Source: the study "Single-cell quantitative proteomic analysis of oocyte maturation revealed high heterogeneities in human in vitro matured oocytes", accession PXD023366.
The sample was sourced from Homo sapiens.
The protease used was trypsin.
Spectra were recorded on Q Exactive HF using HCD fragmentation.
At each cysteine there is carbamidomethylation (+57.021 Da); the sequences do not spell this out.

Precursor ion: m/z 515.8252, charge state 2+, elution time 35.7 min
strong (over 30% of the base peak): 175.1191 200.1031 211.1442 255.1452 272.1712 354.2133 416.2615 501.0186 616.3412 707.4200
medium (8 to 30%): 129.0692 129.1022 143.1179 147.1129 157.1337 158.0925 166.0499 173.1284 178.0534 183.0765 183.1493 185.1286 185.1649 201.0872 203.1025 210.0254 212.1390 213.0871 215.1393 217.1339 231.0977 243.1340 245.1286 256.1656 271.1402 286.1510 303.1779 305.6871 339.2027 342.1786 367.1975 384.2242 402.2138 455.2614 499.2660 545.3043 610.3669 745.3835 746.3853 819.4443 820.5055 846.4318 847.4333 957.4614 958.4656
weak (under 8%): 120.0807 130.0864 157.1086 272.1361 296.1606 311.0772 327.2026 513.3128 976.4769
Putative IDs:
- LPLPPPQIR | 95%
Mods: none
Formula: C49H83N13O11
Calculated mass: 1029.6335 Da
Precursor mass error: +2.3 ppm
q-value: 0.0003
From protein: Oocyte-expressed protein homolog (OOEP, A6NGQ2)
Neutral mass: 1029.636 Da
Order not fixed by the main ion series: L1-P2, Q7-I8
Peak labels:
175.1191 → y(1)
416.2615 → y(3)
513.3128 → y(4)
610.3669 → y(5)
305.6871 → y(5)++
707.4200 → y(6)
354.2133 → y(6)++
820.5055 → y(7)
211.1442 → b(2)
157.1086 → y(1)-H2O
158.0925 → y(1)-NH3
183.1493 → a(2)
339.2027 → internal PQI